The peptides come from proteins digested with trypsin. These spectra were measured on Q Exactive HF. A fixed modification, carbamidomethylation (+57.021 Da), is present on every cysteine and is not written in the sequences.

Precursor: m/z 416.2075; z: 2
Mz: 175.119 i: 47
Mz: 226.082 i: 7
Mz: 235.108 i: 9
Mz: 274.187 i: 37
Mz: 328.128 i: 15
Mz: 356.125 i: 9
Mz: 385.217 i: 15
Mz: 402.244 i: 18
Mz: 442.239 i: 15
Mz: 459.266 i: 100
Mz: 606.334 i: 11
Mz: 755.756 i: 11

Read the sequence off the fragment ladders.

The precursor is at m/z 416.2075, its charge is 2+, and its neutral mass is 830.400 Da.

y ladder as read from the C-terminus, with water plus a proton (19.018) as the base:
y1 175.119: +156.101 = R
y2 274.187: +99.068 = V
y3 402.244: +128.057 = Q
y4 459.266: +57.022 = G
y5 606.334: +147.068 = F
Step from the final y ion to the whole peptide (MH+): 225.07 = a stretch that the mass alone does not identify

That gives <gap 225.07>FGQVR; these steps do not settle the rest.

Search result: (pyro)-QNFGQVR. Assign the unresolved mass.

(pyro)-QN weighs 225.075, for the gap of 225.07.
Calculated mass 830.404 Da; observed 830.400 Da.

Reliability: secure
Labelled peaks: 175.119 y1+; 226.082 b2+; 274.187 y2+; 356.125 b3-NH3+; 385.217 y3-NH3+; 402.244 y3+; 442.239 y4-NH3+; 459.266 y4+; 606.334 y5+